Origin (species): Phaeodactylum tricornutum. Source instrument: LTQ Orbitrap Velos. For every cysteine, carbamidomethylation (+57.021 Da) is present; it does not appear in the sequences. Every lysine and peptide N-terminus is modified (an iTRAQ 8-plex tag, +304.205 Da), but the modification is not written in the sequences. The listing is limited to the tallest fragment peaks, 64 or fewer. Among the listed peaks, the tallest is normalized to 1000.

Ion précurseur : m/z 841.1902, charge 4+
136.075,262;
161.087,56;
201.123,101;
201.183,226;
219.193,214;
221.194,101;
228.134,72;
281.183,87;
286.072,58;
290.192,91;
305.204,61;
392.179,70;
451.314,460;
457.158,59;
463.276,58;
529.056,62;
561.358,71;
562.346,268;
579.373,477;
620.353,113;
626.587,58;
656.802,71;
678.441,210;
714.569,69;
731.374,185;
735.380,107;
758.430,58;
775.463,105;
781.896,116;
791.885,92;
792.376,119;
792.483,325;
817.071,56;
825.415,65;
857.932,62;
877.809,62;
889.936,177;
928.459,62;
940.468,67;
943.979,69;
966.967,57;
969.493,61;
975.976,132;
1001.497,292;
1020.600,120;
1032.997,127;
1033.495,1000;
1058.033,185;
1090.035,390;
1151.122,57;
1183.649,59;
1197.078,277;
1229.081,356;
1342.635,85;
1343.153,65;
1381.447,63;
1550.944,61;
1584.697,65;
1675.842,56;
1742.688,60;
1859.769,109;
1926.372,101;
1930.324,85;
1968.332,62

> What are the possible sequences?
1. SIDDM(+15.99)M(+15.99)KTSETADLYDLNVQK - secure, 99%

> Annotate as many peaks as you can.
Y immonium at 136.08; LN internal at 228.13; y2(2+) at 290.19; DLY internal at 392.18; y1 at 451.31; y2-H2O at 561.36; y2-NH3 at 562.35; y2 at 579.37; b3 at 620.35; y3 at 678.44; b7(2+) at 731.37; b4 at 735.38; y4-NH3 at 775.46; b8(2+) at 781.90; y4 at 792.48; b9(2+) at 825.42; b10(2+) at 889.94; b11(2+) at 940.47; b12-H2O(2+) at 966.97; b12(2+) at 975.98; y6 at 1020.60; b13(2+) at 1033.50; b14(2+) at 1090.04; y7 at 1183.65; b16(2+) at 1229.08; b18(2+) at 1342.64; b18(2+) isotope at 1343.15

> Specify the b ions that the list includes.
b3, b4, b7, b8, b9, b10, b11, b12, b13, b14, b16 and b18.

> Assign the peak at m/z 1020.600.
m/z 1020.600 is due to y6, that is, the last 6 residues (DLNVQK), charge 1+.